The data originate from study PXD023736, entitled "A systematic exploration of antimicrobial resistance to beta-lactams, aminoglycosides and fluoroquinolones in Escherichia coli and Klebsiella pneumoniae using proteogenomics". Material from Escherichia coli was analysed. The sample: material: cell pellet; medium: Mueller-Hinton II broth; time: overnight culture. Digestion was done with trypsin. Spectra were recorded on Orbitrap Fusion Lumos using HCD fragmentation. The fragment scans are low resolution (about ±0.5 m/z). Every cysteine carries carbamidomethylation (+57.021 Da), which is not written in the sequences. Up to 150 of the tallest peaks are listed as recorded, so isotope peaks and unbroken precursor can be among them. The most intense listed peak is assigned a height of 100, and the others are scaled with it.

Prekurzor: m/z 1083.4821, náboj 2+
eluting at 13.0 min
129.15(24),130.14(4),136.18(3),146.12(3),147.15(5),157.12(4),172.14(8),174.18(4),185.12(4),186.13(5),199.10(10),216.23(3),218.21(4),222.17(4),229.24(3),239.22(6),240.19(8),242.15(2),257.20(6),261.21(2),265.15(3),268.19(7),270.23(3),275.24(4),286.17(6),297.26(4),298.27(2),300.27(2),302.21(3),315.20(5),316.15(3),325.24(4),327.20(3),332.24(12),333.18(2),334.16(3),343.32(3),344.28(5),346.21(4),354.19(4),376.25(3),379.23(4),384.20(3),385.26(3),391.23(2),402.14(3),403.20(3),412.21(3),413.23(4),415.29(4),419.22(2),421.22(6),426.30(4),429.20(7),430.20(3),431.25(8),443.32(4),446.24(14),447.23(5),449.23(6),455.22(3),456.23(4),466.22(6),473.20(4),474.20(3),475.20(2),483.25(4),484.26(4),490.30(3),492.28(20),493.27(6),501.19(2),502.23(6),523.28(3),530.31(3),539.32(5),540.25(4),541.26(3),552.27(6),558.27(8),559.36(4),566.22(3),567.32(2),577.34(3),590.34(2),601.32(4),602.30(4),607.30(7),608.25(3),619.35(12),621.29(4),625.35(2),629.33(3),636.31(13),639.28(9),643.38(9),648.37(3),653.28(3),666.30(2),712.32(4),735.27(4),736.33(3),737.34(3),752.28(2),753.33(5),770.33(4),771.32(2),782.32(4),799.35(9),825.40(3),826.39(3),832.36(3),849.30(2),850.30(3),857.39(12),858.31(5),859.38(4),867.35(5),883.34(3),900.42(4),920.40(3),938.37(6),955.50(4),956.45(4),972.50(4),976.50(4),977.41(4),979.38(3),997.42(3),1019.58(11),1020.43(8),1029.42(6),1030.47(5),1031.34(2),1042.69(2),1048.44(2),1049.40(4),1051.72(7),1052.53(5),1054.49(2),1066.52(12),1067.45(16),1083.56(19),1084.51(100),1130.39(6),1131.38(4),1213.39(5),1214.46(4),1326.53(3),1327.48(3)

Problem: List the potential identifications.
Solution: KQSVDAM[Oxidation]LM[Oxidation]TGDSYDCGKK
ID confidence: 0.99

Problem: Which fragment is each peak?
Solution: y1-H2O (129.15); y4 (492.28); y7 (857.39); y3 (332.24); y18^2 (1019.58); y11^2 (639.28); b2-NH3 (240.19); b5 (558.27); y5 (607.30); y10 (1130.39); y9 (1029.42); b2 (257.20); y4 13C (493.27); b2-H2O (239.22); y7 13C (858.31); y1 (147.15); b3 (344.28); y3-NH3 (315.20); y9 13C (1030.47); y6-NH3 (753.33); b4 (443.32); a4 (415.29); a6 (601.32); y6 (770.33); y8 (972.50); y2 (275.24); y10 13C (1131.38); b4-NH3 (426.30); imm(Y) (136.18); b6 (629.33); y5 13C (608.25); a2 (229.24); a5 (530.31); b3-NH3 (327.20); y6 13C (771.32)

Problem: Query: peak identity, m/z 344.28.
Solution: The peak at m/z 344.28 is b3: the first 3 residues (KQS), charge 1+.